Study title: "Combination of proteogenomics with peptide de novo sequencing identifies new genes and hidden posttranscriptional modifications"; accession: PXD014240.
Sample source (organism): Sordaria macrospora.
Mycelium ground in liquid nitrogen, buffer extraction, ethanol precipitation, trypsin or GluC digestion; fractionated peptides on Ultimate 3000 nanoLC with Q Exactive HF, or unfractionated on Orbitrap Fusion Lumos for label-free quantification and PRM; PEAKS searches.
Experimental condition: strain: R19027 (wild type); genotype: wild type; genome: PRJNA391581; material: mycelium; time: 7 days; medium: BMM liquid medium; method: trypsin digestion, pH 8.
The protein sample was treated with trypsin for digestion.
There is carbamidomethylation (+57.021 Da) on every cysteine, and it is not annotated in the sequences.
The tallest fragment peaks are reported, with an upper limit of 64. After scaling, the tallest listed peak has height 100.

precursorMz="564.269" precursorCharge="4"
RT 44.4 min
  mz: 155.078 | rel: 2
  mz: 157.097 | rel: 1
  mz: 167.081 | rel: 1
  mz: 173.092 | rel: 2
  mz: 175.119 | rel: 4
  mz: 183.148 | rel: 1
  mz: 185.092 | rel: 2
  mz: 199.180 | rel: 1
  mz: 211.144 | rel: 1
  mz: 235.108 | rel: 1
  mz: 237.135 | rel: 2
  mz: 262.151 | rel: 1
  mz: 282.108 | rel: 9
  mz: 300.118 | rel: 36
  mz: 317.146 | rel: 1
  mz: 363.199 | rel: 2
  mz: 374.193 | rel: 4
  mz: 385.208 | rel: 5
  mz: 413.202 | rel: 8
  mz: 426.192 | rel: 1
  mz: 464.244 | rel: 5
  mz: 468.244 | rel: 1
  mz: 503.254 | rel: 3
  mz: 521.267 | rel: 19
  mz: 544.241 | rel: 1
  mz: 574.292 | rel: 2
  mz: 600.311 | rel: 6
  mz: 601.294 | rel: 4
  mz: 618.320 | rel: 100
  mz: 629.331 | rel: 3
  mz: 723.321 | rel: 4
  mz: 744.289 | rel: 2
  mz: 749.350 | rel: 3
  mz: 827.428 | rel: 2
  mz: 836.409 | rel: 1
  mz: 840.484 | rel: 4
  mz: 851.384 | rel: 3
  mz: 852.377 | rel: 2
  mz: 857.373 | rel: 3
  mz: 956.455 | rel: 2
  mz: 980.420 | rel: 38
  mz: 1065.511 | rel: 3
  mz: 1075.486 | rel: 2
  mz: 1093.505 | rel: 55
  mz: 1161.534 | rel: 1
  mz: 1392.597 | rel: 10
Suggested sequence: VHHFSDQEIPSDLMPGTTSR
Probability: 0.99
Other possibilities: none
Modified residues: none
Calculated mass: 2253.0484 Da
Intensity explained: 88%
Bonds covered: 12 of 19
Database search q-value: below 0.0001
Source protein: Fucose-specific lectin (SMACR_08704, A0A8S8ZP26)
Residues: 163-182
Protein's organism: Sordaria macrospora
What each peak is: {"y6": 618.320, "b9": 1093.505, "b8": 980.420, "int(PSD)": 300.118, "b4": 521.267, "int(PSD-H2O)": 282.108, "int(IPSD)": 413.202, "y6-H2O": 600.311, "y4": 464.244, "b6": 723.321, "y6-NH3": 601.294, "y1": 175.119, "b3": 374.193, "b7": 851.384, "a9": 1065.511, "b4-H2O": 503.254, "int(PS)": 185.092, "y3": 363.199, "b2": 237.135, "b9-H2O": 1075.486, "int(PS-CO)": 157.097, "int(FS)": 235.108, "b7 2+": 426.192, "int(IP)": 211.144, "int(IP-CO)": 183.148, "int(PSDLM)": 544.241, "int(PS-H2O)": 167.081, "y2": 262.151, "int(QEIP)": 468.244}